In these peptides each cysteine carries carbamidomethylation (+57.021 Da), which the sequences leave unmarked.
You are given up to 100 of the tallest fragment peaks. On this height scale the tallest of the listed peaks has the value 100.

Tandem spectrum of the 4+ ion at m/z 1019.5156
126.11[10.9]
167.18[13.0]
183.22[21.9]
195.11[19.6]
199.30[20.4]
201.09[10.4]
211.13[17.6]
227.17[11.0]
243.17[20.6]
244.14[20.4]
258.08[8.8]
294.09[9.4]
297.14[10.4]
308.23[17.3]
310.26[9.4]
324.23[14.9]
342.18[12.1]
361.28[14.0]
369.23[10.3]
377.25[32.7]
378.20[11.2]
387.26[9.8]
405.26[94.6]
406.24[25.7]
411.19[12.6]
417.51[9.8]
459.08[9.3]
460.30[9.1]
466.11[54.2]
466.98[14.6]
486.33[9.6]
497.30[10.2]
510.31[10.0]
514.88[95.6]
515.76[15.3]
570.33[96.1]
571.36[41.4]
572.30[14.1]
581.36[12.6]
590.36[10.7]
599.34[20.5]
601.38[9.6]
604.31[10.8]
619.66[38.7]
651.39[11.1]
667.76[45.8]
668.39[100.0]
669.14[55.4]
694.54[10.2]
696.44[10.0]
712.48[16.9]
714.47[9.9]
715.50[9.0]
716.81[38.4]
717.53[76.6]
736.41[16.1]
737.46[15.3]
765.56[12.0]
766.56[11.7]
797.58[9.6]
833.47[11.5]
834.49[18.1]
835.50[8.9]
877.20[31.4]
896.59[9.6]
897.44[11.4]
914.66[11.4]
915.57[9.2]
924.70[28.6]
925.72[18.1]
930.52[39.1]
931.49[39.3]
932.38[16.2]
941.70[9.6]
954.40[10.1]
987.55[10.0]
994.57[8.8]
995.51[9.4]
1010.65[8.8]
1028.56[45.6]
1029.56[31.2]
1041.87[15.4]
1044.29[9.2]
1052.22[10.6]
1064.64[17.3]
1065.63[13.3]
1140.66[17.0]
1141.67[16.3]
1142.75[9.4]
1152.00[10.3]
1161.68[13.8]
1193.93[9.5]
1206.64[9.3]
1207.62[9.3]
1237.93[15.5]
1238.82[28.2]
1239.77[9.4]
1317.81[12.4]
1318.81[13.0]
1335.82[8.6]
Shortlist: not identified

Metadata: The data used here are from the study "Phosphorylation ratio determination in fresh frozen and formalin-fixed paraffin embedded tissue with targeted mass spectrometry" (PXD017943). The sample analysed here came from Homo sapiens. Conditions of this sample: material: formalin-fixed paraffin-embedded brain tissue; clinical group: glioblastoma multiforme. The instrument in this experiment was Orbitrap Fusion Lumos. The fragment scans are low resolution (about ±0.5 m/z).